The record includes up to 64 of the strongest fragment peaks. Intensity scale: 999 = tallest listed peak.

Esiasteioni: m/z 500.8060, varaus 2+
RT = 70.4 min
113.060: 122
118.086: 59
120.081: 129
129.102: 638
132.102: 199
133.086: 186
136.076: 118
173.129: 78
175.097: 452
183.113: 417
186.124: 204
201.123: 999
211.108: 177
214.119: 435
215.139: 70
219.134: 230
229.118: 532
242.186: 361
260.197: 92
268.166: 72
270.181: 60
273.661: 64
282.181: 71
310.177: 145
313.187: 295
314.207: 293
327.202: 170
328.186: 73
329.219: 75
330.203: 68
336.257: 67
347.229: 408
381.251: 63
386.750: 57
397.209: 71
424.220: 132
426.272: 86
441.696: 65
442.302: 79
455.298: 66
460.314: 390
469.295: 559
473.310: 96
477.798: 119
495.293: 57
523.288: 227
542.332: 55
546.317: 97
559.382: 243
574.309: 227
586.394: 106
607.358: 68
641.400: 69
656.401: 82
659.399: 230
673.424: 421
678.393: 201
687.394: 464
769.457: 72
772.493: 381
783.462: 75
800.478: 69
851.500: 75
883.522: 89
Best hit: EVVNVLKSL
Probability: 99%
Modifications: none | Molecular formula: C45H81N11O14 | Theoretical neutral mass: 999.5964 Da | Precursor error: +1.0 ppm | Backbone bonds with an ion: 7 of 8 | Source protein: Programmed cell death 6-interacting protein (PDCD6IP, Q8WUM4) | Location: 547-555 | Species: Homo sapiens | Measured neutral mass: 999.597 Da
Annotation:
113.060: 122 [?]
118.086: 59 [?]
120.081: 129 [?]
129.102: 638 [?]
132.102: 199 [y1]
133.086: 186 [?]
136.076: 118 [?]
173.129: 78 [?]
175.097: 452 [?]
183.113: 417 [?]
186.124: 204 [int(VN-CO)]
201.123: 999 [a2]
211.108: 177 [b2-H2O]
214.119: 435 [int(VN)]
215.139: 70 [?]
219.134: 230 [y2]
229.118: 532 [b2]
242.186: 361 [int(LK)]
260.197: 92 [?]
268.166: 72 [?]
270.181: 60 [?]
273.661: 64 [?]
282.181: 71 [?]
310.177: 145 [b3-H2O]
313.187: 295 [int(VVN)]
314.207: 293 [?]
327.202: 170 [int(NVL)]
328.186: 73 [b3]
329.219: 75 [y3-H2O]
330.203: 68 [y3-NH3]
336.257: 67 [?]
347.229: 408 [y3]
381.251: 63 [?]
386.750: 57 [y7++]
397.209: 71 [?]
424.220: 132 [b4-H2O]
426.272: 86 [int(VNVL)]
441.696: 65 [?]
442.302: 79 [y4-H2O]
455.298: 66 [int(NVLK)]
460.314: 390 [y4]
469.295: 559 [?]
473.310: 96 [?]
477.798: 119 [?]
495.293: 57 [?]
523.288: 227 [b5-H2O]
542.332: 55 [?]
546.317: 97 [?]
559.382: 243 [y5]
574.309: 227 [?]
586.394: 106 [?]
607.358: 68 [?]
641.400: 69 [?]
656.401: 82 [y6-NH3]
659.399: 230 [?]
673.424: 421 [y6]
678.393: 201 [?]
687.394: 464 [?]
769.457: 72 [?]
772.493: 381 [y7]
783.462: 75 [?]
800.478: 69 [?]
851.500: 75 [b8-H2O]
883.522: 89 [?]

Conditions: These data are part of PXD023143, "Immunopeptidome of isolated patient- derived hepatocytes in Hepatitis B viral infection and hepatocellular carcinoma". The analysed material came from Homo sapiens. Recorded for this sample: extract: HLA-I bound peptides (immunoprecipitation). Enzyme: none (no digestion step). Acquired on Orbitrap Fusion Lumos with HCD.